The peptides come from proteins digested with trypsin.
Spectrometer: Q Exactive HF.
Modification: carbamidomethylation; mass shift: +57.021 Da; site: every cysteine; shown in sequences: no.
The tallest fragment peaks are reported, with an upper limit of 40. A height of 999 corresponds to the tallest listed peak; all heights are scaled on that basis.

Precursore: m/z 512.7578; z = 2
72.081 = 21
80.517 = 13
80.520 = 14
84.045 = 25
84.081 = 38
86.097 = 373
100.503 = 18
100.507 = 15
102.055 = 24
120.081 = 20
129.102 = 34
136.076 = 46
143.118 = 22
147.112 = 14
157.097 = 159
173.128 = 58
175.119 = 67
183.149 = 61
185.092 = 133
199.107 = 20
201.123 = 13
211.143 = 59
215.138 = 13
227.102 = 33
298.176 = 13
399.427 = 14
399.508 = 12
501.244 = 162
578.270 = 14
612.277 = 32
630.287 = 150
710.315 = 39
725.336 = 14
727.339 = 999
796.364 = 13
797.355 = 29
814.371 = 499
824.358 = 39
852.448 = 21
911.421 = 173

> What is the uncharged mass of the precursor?
1023.501 Da, found by subtracting 1.00728 from the m/z and multiplying the difference by 2.

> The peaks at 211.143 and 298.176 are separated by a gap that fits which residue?
Delta = 87.033; match: serine (S) (residue mass 87.032).

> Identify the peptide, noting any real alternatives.
LPSPEYYR
Chance of being right: 0.99
Close rivals: none in contention

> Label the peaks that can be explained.
84.045 -> E-H2O immonium, 86.097 -> L/I immonium, 102.055 -> E immonium, 136.076 -> Y immonium, 157.097 -> int PS-CO, 175.119 -> y1, 183.149 -> a2, 185.092 -> int PS, 199.107 -> int PE-CO, 211.143 -> b2, 227.102 -> int PE, 298.176 -> b3, 501.244 -> y3, 612.277 -> y4-H2O, 630.287 -> y4, 710.315 -> y5-NH3, 727.339 -> y5, 796.364 -> y6-H2O, 814.371 -> y6, 911.421 -> y7

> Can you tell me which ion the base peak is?
The peak at m/z 727.339 is y5: the last 5 residues (PEYYR), charge 1+.

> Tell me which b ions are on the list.
b2 and b3.

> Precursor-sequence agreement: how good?
Taking 512.7585 as the calculated m/z, the error equals -1.5 ppm.